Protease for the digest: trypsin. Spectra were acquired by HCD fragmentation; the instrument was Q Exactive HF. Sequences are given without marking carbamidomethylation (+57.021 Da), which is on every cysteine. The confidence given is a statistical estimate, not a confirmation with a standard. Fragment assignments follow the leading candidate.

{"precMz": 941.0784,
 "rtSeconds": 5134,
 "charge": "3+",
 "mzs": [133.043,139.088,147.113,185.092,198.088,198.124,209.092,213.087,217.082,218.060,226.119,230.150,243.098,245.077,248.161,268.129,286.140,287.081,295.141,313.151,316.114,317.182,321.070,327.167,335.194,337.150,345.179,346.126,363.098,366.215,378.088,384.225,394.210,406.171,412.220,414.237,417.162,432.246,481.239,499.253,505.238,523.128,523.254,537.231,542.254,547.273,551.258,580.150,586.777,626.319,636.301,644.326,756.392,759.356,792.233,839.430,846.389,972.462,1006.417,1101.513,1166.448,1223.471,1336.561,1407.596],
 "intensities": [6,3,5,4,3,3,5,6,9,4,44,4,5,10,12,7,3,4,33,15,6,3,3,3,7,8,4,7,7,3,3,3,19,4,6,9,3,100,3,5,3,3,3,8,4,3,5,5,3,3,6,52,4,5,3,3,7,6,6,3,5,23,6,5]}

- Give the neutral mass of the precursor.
  2820.213 Da, found by subtracting 1.00728 from the m/z and multiplying the difference by 3.

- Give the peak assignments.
  147.113 (y1) | 248.161 (y2) | 335.194 (y3) | 432.246 (y4) | 547.273 (y5) | 644.326 (y6) | 759.356 (y7) | 846.389 (y8) | 1006.417 (y9) | 1166.448 (y10) | 1223.471 (y11) | 1336.561 (y12) | 1407.596 (y13) | 243.098 (b2) | 230.150 (y2-H2O) | 317.182 (y3-H2O) | 414.237 (y4-H2O) | 626.319 (y6-H2O) | 537.231 (b5-H2O) | 636.301 (b6-H2O) | 185.092 (PS internal) | 198.124 (PQ-CO internal) | 213.087 (DP internal) | 217.082 (TD internal) | 218.060 (GC internal) | 226.119 (PQ internal) | 245.077 (DE internal) | 268.129 (PST-H2O internal) | 286.140 (PST internal) | 295.141 (PQS-H2O internal) | 313.151 (PQS internal) | 316.114 (DEA internal) | 321.070 (CC internal) | 345.179 (SSGL internal) | 346.126 (TDE internal) | 363.098 (CSD internal) | 378.088 (GCC internal) | 412.220 (PQSV internal) | 417.162 (TDEA internal) | 499.253 (PQSVS internal) | 523.128 (CCSD internal) | 133.043 (C(cam) immonium)

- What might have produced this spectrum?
  - [Acetyl]-AEPQSVSSGLTDEAALGCCSDPDPSTK (confident)

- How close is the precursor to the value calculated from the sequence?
  From the calculated m/z, 941.0761, an error of +2.4 ppm follows.

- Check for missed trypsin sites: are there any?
  No, none.

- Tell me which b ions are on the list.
  b2.

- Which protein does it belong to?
  Lactoylglutathione lyase (GLO1, A0ABI7ZTF7), residues 2 to 28.